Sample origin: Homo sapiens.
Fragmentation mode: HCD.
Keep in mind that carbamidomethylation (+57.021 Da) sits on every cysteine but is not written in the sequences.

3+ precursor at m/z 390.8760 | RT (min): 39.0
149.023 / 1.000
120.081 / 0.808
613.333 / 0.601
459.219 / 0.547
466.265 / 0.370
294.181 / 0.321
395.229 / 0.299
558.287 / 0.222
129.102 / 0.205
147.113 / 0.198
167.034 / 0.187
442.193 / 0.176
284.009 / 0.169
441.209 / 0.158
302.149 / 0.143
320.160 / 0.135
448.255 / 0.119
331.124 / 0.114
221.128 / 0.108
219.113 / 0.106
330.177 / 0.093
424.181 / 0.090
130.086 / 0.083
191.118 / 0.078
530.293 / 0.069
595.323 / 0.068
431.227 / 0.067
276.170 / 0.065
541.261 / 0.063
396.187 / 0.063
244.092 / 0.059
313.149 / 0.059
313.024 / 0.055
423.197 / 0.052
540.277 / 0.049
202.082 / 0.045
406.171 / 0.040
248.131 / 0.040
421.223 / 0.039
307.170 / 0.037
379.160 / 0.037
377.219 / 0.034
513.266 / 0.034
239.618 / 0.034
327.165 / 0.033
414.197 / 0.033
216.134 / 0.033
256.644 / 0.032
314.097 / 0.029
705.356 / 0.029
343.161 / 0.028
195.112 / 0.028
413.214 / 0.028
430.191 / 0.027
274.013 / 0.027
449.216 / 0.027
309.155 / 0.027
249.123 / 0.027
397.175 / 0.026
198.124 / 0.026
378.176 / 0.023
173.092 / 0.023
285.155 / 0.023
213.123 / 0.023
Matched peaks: y1 147.113; y2 294.181; y3 395.229; y4 466.265; y5 613.333; y5++ 307.170; y7++ 421.223; b2 216.134; b3 330.177; b4 459.219; b5 558.287; b6 705.356; y1-H2O 129.102; y1-NH3 130.086; y2-H2O 276.170; y3-H2O 377.219; y4-H2O 448.255; y5-H2O 595.323; b2-H2O 198.124; b3-NH3 313.149; b4-H2O 441.209; b4-NH3 442.193; b5-H2O 540.277; b5-NH3 541.261; a4 431.227; a5 530.293; int AT 173.092; int FA-CO 191.118; int SN 202.082; int FA 219.113; int TF-CO 221.128; int NE 244.092; int TF 249.123; int FAT-H2O 302.149; int FAT 320.160; int SNE 331.124; int NEV 343.161; int SNEV 430.191; immonium F 120.081
Proposed peptide: KSNEVFATFK
Reliability: confident
PTMs: none; Mass error: -1.6 ppm; Explained intensity: 73%; Cleavages seen: 8 of 9; Source protein: Beta-taxilin (TXLNB, Q8N3L3); Location: 376-385; Taxon: Homo sapiens; Measured neutral mass: 1169.606 Da; Residues the ladder does not order: K1-S2